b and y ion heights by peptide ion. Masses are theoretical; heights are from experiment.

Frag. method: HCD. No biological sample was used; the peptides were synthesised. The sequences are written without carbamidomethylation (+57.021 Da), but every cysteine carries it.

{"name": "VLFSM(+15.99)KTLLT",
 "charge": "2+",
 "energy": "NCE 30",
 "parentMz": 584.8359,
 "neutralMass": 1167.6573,
 "peakList": [[120.066,42.0,"y1"],[213.160,100.0,"b2"],[233.150,29.0,"y2"],[360.228,8.0,"b3"],[405.225,17.0,"y7++"],[412.223,6.0,"b7++"],[447.260,2.0,"b4"],[468.765,5.0,"b8++"],[478.760,16.0,"y8++"],[525.307,2.0,"b9++"],[535.302,3.0,"y9++"],[575.376,8.0,"y5"],[594.296,3.0,"b5"],[722.412,12.0,"y6"],[809.444,34.0,"y7"],[823.438,14.0,"b7"],[936.522,26.0,"b8"],[956.512,38.0,"y8"],[1049.606,6.0,"b9"],[1069.596,3.0,"y9"]]}

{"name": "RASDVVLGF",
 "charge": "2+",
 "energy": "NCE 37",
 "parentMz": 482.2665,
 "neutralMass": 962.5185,
 "peakList": [[166.086,73.0,"y1"],[223.108,47.0,"y2"],[336.192,4.0,"y3"],[430.204,67.0,"b4"],[529.273,77.0,"b5"],[628.341,100.0,"b6"],[741.425,23.0,"b7"],[798.447,16.0,"b8"]]}

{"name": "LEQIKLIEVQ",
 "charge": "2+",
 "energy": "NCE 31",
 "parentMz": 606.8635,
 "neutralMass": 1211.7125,
 "peakList": [[147.076,100.0,"y1"],[243.134,26.0,"b2"],[246.145,37.0,"y2"],[363.231,1.0,"b6++"],[371.193,30.0,"b3"],[375.187,3.0,"y3"],[484.277,12.0,"b4"],[488.271,2.0,"y4"],[601.356,1.0,"y5"],[612.372,6.0,"b5"],[725.456,23.0,"b6"],[729.451,13.0,"y6"],[838.540,12.0,"b7"],[842.535,9.0,"y7"],[967.582,27.0,"b8"],[970.593,9.0,"y8"],[1066.651,12.0,"b9"],[1099.636,2.0,"y9"]]}

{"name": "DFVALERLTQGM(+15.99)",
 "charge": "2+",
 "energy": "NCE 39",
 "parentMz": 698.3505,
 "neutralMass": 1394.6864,
 "peakList": [[166.053,35.0,"y1"],[223.075,41.0,"y2"],[263.103,100.0,"b2"],[351.133,4.0,"y3"],[362.171,39.0,"b3"],[433.208,12.0,"b4"],[452.181,3.0,"y4"],[546.292,2.0,"b5"],[721.366,6.0,"y6"],[831.436,12.0,"b7"],[850.409,13.0,"y7"],[944.520,4.0,"b8"],[963.493,12.0,"y8"],[1034.530,19.0,"y9"],[1045.568,4.0,"b9"],[1133.598,3.0,"y10"],[1173.626,5.0,"b10"],[1230.648,1.0,"b11"]]}

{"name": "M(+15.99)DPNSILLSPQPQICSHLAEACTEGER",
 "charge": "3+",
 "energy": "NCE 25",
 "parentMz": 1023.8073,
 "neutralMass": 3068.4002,
 "peakList": [[263.070,5.0,"b2"],[361.183,2.0,"y3"],[474.165,5.0,"b4"],[561.197,5.0,"b5"],[674.281,19.0,"b6"],[760.317,4.0,"y13++"],[787.365,17.0,"b7"],[816.859,2.0,"y14++"],[822.341,4.0,"y7"],[900.450,15.0,"b8"],[929.415,36.0,"y16++"],[951.384,4.0,"y8"],[987.482,13.0,"b9"],[993.444,2.0,"y17++"],[1022.421,6.0,"y9"],[1024.501,100.0,"b18++"],[1041.970,97.0,"y18++"],[1085.486,96.0,"y19++"],[1135.505,2.0,"y10"],[1142.028,53.0,"y20++"],[1198.570,83.0,"y21++"],[1212.593,2.0,"b11"],[1255.112,13.0,"y22++"],[1272.564,2.0,"y11"],[1298.628,12.0,"y23++"],[1404.176,11.0,"y25++"],[1519.626,2.0,"y13"],[1857.822,2.0,"y16"]]}

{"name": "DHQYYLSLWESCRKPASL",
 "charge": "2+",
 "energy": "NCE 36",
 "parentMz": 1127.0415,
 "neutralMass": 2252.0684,
 "peakList": [[110.071,8.0,"immonium H"],[219.134,1.0,"y2"],[253.093,100.0,"b2"],[381.152,80.0,"b3"],[387.224,5.0,"y4"],[515.319,5.0,"y5"],[544.215,37.0,"b4"],[671.420,4.0,"y6"],[707.278,20.0,"b5"],[820.362,10.0,"b6"],[831.451,4.0,"y7"],[907.394,4.0,"b7"],[918.483,17.0,"y8"],[933.933,2.0,"b14++"],[1000.999,3.0,"y16++"],[1020.479,2.0,"b8"],[1047.525,16.0,"y9"],[1069.528,5.0,"y17++"],[1233.604,18.0,"y10"],[1346.688,8.0,"y11"],[1433.721,14.0,"y12"],[1546.805,4.0,"y13"]]}